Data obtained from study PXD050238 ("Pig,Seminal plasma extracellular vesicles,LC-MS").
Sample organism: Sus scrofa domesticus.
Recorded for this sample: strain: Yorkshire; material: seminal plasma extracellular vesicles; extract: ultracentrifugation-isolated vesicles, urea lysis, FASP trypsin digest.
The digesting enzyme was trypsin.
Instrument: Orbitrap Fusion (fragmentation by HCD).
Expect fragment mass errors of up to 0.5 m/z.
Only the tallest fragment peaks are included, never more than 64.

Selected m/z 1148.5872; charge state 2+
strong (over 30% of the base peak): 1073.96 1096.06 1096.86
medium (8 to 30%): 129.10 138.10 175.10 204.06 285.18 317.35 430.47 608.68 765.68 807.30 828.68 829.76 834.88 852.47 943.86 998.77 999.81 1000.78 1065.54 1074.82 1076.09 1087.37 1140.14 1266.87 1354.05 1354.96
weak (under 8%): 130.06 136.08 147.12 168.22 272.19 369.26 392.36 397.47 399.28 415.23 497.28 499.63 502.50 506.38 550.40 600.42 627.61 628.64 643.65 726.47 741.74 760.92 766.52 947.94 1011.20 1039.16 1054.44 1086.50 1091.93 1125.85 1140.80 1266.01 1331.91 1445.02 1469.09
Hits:
  NGLLTEHSIC(cam)EVN(deam)GQNVIGLK | 95%
Elemental formula: C97H162N28O34S
Matched intensity: 28%
Backbone bonds with an ion: 13 of 20
Source protein: Syndecan binding protein (SDCBP, A0A8D1PT18)
Protein positions: 293-313
Taxon: Sus scrofa
Identified fragments:
y1: 147.12
b3: 285.18
y3: 317.35
y4: 430.47
b5: 499.63
a6: 600.42
y6: 643.65
b7: 765.68
y8: 828.68
y8 M+1: 829.76
b8: 852.47
y9: 943.86
y20 2+: 1091.93
b10: 1125.85
y12: 1331.91
b12: 1354.05
b12 M+1: 1354.96
y13: 1445.02